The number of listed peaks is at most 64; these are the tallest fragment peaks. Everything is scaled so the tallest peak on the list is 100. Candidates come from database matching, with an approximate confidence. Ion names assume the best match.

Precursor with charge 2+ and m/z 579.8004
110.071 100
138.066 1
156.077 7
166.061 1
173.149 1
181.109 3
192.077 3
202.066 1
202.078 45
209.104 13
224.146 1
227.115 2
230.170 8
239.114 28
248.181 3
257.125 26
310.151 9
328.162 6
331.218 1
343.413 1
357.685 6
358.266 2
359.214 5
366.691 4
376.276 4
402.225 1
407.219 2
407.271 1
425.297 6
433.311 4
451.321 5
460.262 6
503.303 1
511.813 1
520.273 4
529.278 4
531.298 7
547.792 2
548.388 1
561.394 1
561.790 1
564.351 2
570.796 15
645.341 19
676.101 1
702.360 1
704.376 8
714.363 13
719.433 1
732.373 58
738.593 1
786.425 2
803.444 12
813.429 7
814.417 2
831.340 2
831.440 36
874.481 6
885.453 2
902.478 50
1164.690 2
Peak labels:
110.071  immonium H
181.109  internal AH-CO
209.104  internal AH
230.170  tag ion
239.114  y2-H2O
257.125  y2
310.151  y3-H2O
328.162  y3
331.218  a1
359.214  b1
460.262  b2
503.303  a3
520.273  b8++
531.298  b3
570.796  parent-H2O++
645.341  b4
704.376  a5
714.363  b5-H2O
732.373  b5
803.444  a6
813.429  b6-H2O
814.417  b6-NH3
831.440  b6
874.481  a7
885.453  b7-NH3
902.478  b7
Match: (+229.16)-ETANSVAHT
Reliability: secure, 99%
Lower-ranked matches: none found
Theoretical neutral mass: 1157.5880 Da; Precursor error: -1.5 ppm; Backbone bonds with an ion: 8 of 8; Precursor neutral mass: 1157.586 Da

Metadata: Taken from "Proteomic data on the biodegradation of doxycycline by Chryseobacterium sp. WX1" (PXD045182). The biological material was derived from Chryseobacterium sp. P567. The sample: strain: WX1; material: cells; time: 24 h; medium: doxycycline degradation medium. Proteins were subjected to digestion with trypsin. Instrument used: Orbitrap Exploris 480. Fragmentation used: HCD.